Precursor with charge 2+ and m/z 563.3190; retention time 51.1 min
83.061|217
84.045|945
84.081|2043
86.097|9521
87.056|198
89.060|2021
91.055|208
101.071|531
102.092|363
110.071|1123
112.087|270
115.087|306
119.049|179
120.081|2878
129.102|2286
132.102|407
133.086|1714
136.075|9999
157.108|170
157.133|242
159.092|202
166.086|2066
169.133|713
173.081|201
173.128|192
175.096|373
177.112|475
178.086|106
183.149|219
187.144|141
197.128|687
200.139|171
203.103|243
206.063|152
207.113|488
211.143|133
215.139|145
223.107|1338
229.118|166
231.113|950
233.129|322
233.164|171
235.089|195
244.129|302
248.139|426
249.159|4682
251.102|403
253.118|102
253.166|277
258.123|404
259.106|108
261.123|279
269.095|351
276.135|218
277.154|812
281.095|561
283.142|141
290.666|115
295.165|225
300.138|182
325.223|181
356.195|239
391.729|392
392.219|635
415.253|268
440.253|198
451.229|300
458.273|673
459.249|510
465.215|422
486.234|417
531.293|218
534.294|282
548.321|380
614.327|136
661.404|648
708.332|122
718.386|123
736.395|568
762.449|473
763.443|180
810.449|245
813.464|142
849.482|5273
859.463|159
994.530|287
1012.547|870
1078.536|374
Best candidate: LYSTIRPYL (very high, 99%)
Calculated monoisotopic mass: 1124.6230 Da; Intensity explained: 56%; Backbone bonds with an ion: 8 of 8; Protein match: RRP12-like protein (RRP12, Q5JTH9); Protein positions: 772-780
What each peak is:
m/z 86.097: Imm-L/I
m/z 112.087: Imm-R-NH3
m/z 132.102: y1
m/z 136.075: Imm-Y
m/z 187.144: int. TI-CO
m/z 197.128: int. TI-H2O
m/z 215.139: int. TI
m/z 223.107: int. YS-CO
m/z 233.129: int. PY-CO
m/z 249.159: a2
m/z 251.102: int. YS
m/z 261.123: int. PY
m/z 277.154: b2
m/z 295.165: y2
m/z 392.219: y3
m/z 458.273: int. STIR
m/z 531.293: y4-NH3
m/z 548.321: y4
m/z 661.404: y5
m/z 762.449: y6
m/z 813.464: b7-H2O
m/z 849.482: y7
m/z 994.530: b8
m/z 1012.547: y8

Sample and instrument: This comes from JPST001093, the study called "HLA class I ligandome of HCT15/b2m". The analysed material came from Homo sapiens. Immunopeptidomics study profiling the HLA class I ligandome (peptides presented by HLA class I) of the colorectal cancer cell line HCT15 carrying beta-2-microglobulin (HCT15/b2m). HLA class I complexes were immunoprecipitated with the W6/32 antibody and the eluted peptides analysed by LC-MS/MS; a single run is deposited. Was there a digestion step? No, the peptides were measured without protease treatment. These spectra were measured on Q Exactive.